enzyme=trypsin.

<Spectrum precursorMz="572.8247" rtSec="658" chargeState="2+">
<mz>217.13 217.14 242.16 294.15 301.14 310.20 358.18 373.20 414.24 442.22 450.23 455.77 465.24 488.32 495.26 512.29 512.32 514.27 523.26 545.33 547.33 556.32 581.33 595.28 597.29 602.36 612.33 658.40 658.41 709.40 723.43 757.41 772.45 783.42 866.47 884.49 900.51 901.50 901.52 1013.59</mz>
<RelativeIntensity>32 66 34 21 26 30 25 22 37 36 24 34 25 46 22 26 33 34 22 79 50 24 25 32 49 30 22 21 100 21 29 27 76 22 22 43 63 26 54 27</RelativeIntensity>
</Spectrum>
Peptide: MLQNIGVELK - 99%
Molecular formula: C50H89N13O15S | Calculated mass: 1143.6322 Da | Precursor error: +2.3 ppm | Share of listed intensity explained: 27% | Bonds covered: 6 of 9 | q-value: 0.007 | Source protein: Elongation factor 2, putative (eEF2, A0A0Y9ZA79) | Residues: 289-298 | Residues the ladder does not order: V7-K10
Interpreted peaks: {"488.32": "y_4", "545.33": "y_5", "658.41": "y_6", "772.45": "y_7", "900.51": "y_8", "1013.59": "y_9"}